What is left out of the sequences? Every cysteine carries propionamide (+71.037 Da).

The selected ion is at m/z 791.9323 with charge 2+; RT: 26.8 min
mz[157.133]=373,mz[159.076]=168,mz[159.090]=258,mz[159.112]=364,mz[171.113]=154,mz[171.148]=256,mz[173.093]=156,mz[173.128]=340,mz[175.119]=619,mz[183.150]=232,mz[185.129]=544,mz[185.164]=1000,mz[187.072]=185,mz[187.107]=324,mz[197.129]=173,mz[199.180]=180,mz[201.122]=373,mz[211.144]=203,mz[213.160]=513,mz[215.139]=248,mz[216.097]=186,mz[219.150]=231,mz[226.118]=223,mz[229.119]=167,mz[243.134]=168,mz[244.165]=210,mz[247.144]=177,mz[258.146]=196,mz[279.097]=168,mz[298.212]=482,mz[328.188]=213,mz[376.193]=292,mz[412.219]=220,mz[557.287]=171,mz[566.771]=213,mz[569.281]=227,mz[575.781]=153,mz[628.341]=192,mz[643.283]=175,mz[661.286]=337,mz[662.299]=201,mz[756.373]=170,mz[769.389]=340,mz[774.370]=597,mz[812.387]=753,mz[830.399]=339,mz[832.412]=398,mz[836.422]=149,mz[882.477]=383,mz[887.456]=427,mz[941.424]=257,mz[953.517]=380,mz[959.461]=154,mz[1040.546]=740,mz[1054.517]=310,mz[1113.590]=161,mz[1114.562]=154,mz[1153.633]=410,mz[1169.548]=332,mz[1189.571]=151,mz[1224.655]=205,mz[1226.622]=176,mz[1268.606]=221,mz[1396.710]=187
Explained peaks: [(175.119, "y1+"), (569.281, "y5+"), (769.389, "y7+"), (882.477, "y8+"), (953.517, "y9+"), (1040.546, "y10+"), (1153.633, "y11+"), (1224.655, "y12+"), (187.107, "b2+"), (258.146, "b3+"), (412.219, "b5-H2O+"), (159.112, "a2+")]
Putative IDs:
#1 SVATALSALSLGAEHR (firm)
Modified residues: none
Intensity explained: 24%
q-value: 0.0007
Source protein: Pigment epithelium-derived factor (Serpinf1, P97298)
Residues whose order the peaks leave open: S1-V2, S10-L11, G12-H15

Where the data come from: The sample is from Mus musculus. Exosome pellets from ultracentrifugation, lysed, 50 µg run on SDS-PAGE, lanes cut into 10 slices, reduced, alkylated, in-gel trypsin digest, C18 tip desalting; nanoLC on PepMap C18 25 cm column, 60 min gradient, Orbitrap Exploris 240. Experimental condition: strain: C2C12A2 myoblast subclone; material: small extracellular vesicles (exosomes) from culture supernatant; extract: ultracentrifugation exosome pellet, SDS-PAGE in-gel trypsin digest. Peptides were produced with trypsin as the protease. Setup: Orbitrap Exploris 240, HCD.